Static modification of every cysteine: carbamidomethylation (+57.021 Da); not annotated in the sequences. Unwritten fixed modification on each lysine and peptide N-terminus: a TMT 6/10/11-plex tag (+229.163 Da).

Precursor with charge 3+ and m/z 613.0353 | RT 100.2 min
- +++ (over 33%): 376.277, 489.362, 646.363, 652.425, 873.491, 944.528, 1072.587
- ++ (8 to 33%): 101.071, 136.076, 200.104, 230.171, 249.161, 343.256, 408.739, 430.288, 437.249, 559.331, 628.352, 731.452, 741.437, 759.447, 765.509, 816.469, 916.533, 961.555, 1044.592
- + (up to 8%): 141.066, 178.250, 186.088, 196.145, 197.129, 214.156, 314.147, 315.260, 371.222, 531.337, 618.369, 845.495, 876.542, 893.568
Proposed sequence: LSESLGGAQIYLK
Probability: 99%
PTMs: only the fixed ones
Elemental formula: C78[13C]8H143N17[15N]2O24
Theoretical neutral mass: 1836.0762 Da
Share of listed intensity explained: 91%
Cleavages seen: 12 of 12
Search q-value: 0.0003
From protein: Tryptophan synthase beta chain (trpB, B8FVH6)
Organism: Desulfitobacterium hafniense
Residues whose order the peaks leave open: none
Assigned peaks:
- 376.277: y1
- 489.362: y2
- 652.425: y3
- 765.509: y4
- 893.568: y5
- 343.256: b1
- 430.288: b2
- 559.331: b3
- 646.363: b4
- 759.447: b5
- 816.469: b6
- 873.491: b7
- 944.528: b8
- 1072.587: b9
- 876.542: y5-NH3
- 628.352: b4-H2O
- 741.437: b5-H2O
- 315.260: a1
- 531.337: a3
- 618.369: a4
- 731.452: a5
- 845.495: a7
- 916.533: a8
- 1044.592: a9
- 186.088: int. GGA
- 200.104: int. AQ
- 314.147: int. GGAQ
- 101.071: imm. Q
- 136.076: imm. Y
- 230.171: whole tag

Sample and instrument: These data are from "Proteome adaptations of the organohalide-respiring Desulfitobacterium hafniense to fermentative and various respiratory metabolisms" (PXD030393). The sample under study is from Desulfitobacterium hafniense DCB-2. Digestion enzyme: trypsin. Spectra from Orbitrap Fusion Lumos, fragmentation method HCD.